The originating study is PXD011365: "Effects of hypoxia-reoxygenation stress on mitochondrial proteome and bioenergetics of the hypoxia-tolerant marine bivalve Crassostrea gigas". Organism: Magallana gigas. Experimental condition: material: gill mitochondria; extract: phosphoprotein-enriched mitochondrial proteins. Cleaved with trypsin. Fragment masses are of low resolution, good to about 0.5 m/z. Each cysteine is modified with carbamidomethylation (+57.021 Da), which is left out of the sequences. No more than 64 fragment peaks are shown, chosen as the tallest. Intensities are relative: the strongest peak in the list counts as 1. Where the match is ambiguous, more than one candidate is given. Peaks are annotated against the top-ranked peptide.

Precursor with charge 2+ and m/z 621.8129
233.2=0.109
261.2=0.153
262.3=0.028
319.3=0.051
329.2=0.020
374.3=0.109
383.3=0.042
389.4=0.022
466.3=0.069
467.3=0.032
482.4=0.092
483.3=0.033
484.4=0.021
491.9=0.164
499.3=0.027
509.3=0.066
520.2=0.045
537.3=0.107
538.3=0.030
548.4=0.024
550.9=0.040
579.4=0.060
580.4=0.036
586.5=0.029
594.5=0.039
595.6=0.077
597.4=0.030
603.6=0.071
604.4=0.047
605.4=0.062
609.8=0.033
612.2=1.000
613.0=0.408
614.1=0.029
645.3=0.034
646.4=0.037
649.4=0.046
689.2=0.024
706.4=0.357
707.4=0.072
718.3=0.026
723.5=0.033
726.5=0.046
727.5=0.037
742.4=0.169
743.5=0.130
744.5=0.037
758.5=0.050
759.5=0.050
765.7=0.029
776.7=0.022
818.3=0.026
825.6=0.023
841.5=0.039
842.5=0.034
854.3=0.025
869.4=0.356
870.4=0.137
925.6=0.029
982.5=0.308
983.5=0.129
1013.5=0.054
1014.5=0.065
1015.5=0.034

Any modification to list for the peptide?
No, there is none to report.

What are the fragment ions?
706.4 -> y7; 869.4 -> y8; 982.5 -> y9; 491.9 -> y9^2; 261.2 -> b2; 870.4 -> y8 13C; 983.5 -> y9 13C; 374.3 -> b3; 233.2 -> a2; 537.3 -> b4; 707.4 -> y7 13C; 509.3 -> a4; 649.4 -> y6; 520.2 -> y5; 594.5 -> b5; 723.5 -> b6; 538.3 -> b4 13C

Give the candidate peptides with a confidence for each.
FLLYGEMNAGK, probability 99%

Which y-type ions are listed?
y5, y6, y7, y8 and y9.

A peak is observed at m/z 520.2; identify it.
That peak, m/z 520.2, is y5: the last 5 residues (MNAGK), charge 1+.

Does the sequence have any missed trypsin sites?
Zero missed sites.

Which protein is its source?
Small ribosomal subunit protein mS29 (A0A8W8I0Q6), residues 115 to 125 (other genes whose proteins hold it: 3).